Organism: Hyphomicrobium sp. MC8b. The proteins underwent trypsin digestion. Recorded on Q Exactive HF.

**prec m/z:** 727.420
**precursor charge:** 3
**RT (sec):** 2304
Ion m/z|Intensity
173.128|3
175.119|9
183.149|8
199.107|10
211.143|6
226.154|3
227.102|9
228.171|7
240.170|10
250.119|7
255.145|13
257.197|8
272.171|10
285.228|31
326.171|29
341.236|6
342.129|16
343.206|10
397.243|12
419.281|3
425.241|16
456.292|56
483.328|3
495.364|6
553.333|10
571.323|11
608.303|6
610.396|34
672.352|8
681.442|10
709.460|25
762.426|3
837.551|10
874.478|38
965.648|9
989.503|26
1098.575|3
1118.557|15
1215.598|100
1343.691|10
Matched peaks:
  175.119 y1 +R
  272.171 y2 +P
  343.206 y3 +A
  456.292 y4 +I
  571.323 y5 +D
  874.478 y8 +FGV
  989.503 y9 +D
  1215.598 y11 +PE
  608.303 y11^2+
  1343.691 y12 +K
  672.352 y12^2+
  285.228 b2 +K(me)K(me)
  495.364 b4 +PL
  610.396 b5 +D
  709.460 b6 +V
  837.551 b7 +K
  419.281 b7^2+
  965.648 b8 +K
  483.328 b8^2+
  255.145 y2-NH3
  183.149 int. PL-CO
  199.107 int. PE-CO
  211.143 int. PL
  226.154 int. KP
  227.102 int. PE
  228.171 int. VK
  240.170 int. K(me)P
  257.197 int. KK
  326.171 int. PLD
  342.129 int. PED
  425.241 int. PLDV
  553.333 int. PLDVK
Proposed sequence: K(me)K(me)PLDVKKPEDFGVDIAPR
P(correct): 80%
Lower-ranked matches: another sequence or form 20%